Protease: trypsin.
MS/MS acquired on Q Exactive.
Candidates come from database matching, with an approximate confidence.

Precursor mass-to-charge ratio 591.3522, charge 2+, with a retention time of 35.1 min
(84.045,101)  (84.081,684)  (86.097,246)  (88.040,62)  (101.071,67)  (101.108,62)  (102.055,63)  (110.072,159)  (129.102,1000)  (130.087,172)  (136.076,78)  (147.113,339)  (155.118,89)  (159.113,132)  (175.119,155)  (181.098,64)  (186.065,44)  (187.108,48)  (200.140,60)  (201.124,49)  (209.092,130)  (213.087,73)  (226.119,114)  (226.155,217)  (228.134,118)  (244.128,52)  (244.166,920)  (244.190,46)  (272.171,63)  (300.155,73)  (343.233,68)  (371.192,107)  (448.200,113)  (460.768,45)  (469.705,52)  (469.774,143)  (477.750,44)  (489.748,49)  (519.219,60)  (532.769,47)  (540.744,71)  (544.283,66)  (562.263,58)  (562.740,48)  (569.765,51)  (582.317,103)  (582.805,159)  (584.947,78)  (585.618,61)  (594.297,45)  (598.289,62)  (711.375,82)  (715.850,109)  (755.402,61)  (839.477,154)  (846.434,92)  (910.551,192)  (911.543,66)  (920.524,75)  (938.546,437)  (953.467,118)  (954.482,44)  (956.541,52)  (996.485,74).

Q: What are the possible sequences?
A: SGRPAELKVPK
Est. probability: 0.98

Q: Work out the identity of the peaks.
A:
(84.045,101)[E-H2O immonium]  (84.081,684)[K-NH3 immonium]  (86.097,246)[L/I immonium]  (88.040,62)[none]  (101.071,67)[none]  (101.108,62)[K immonium]  (102.055,63)[E immonium]  (110.072,159)[none]  (129.102,1000)[y_1-H2O]  (130.087,172)[y_1-NH3]  (136.076,78)[none]  (147.113,339)[y_1]  (155.118,89)[none]  (159.113,132)[none]  (175.119,155)[none]  (181.098,64)[none]  (186.065,44)[none]  (187.108,48)[none]  (200.140,60)[none]  (201.124,49)[none]  (209.092,130)[none]  (213.087,73)[none]  (226.119,114)[none]  (226.155,217)[y_2-H2O]  (228.134,118)[none]  (244.128,52)[none]  (244.166,920)[y_2]  (244.190,46)[none]  (272.171,63)[none]  (300.155,73)[none]  (343.233,68)[y_3]  (371.192,107)[none]  (448.200,113)[none]  (460.768,45)[b_9-H2O^2]  (469.705,52)[none]  (469.774,143)[b_9^2]  (477.750,44)[none]  (489.748,49)[none]  (519.219,60)[none]  (532.769,47)[none]  (540.744,71)[none]  (544.283,66)[none]  (562.263,58)[none]  (562.740,48)[none]  (569.765,51)[none]  (582.317,103)[none]  (582.805,159)[none]  (584.947,78)[none]  (585.618,61)[none]  (594.297,45)[none]  (598.289,62)[b_6]  (711.375,82)[b_7]  (715.850,109)[none]  (755.402,61)[none]  (839.477,154)[b_8]  (846.434,92)[none]  (910.551,192)[a_9]  (911.543,66)[none]  (920.524,75)[b_9-H2O]  (938.546,437)[b_9]  (953.467,118)[none]  (954.482,44)[none]  (956.541,52)[none]  (996.485,74)[none].